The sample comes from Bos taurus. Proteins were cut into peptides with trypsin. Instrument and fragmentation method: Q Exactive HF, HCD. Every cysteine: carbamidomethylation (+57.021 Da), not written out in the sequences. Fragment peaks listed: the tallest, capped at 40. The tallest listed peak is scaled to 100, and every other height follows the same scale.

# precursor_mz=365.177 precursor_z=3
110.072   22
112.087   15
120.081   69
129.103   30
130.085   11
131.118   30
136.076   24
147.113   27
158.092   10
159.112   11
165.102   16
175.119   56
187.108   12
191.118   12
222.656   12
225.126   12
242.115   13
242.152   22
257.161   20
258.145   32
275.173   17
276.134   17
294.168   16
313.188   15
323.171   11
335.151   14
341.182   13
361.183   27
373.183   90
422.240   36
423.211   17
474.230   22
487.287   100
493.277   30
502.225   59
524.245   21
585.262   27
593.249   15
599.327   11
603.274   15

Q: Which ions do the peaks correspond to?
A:
ion	m/z
y1 +R	175.119
y3 +GE	361.183
y4 +Y	524.245
b2 +RH	294.168
b3 +E	423.211
y1-17	158.092
Imm-H	110.072
Imm-R-17	112.087
Imm-F	120.081
Imm-Y	136.076

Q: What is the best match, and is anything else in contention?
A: RHEFYGER
ID confidence: very strong, 99%

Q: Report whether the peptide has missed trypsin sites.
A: n = 1; after R1.

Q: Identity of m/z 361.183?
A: For m/z 361.183, the assignment is y3: the last 3 residues (GER), charge 1+.